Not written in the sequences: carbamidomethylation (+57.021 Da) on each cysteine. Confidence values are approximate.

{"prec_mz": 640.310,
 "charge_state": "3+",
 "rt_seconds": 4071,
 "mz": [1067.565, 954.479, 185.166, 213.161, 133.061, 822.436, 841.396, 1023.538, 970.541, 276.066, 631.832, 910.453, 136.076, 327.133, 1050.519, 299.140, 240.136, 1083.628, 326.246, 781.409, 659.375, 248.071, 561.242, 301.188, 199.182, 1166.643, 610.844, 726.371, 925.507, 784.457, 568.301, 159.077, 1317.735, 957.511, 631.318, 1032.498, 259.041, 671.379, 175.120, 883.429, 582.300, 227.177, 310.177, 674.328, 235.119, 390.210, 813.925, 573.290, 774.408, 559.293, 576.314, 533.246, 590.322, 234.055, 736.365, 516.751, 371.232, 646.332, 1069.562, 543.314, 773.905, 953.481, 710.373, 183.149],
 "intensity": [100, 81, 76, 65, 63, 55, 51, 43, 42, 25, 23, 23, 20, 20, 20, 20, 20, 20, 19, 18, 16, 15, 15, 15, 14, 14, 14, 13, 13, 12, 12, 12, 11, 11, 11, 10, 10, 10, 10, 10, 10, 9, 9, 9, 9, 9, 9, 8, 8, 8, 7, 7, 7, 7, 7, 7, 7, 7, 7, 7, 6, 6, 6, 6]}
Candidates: {"DCPDNPHIWLQLEGPK": "high, 99%"}
PTMs: only the fixed ones
Molecular formula: C85H127N23O26S
Backbone bonds with an ion: 10 of 15
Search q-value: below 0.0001
Protein's organism: Homo sapiens
Measured neutral mass: 1917.908 Da
Residues whose order the peaks leave open: D1-C2, D4-N5, L12-E13, G14-K16
Peak annotations: 822.436 is y14^2 | 970.541 is y8 | 276.066 is b2 | 327.133 is internal PDN | 1083.628 is y9 | 659.375 is y11^2 | 248.071 is a2 | 561.242 is internal PDNPH | 301.188 is y3 | 610.844 is y10^2 | 784.457 is y7 | 1317.735 is y11 | 671.379 is y6 | 674.328 is internal PDNPHI | 813.925 is y14-17^2 | 774.408 is y13^2 isotope | 543.314 is y5 | 773.905 is y13^2
Probable second peptide in the scan: IVLLDSSLEYK (2+, m/z 640.37): 213.161 is b2 | 310.177 is y2 | 326.246 is b3 | 726.371 is y6 | 841.396 is y7 | 954.479 is y8 | 1067.565 is y9 | 1166.643 is y10

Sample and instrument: Source species: Homo sapiens. Recorded for this sample: strain: HEK293T; material: cells; genotype: overexpression of Flag-tagged human RIPK1; treatment: anti-Flag pull-down of Flag-RIPK1; extract: anti-Flag immunoprecipitate, in-gel tryptic digest. The digestion used trypsin. Instrument: Orbitrap Fusion; fragmentation: HCD.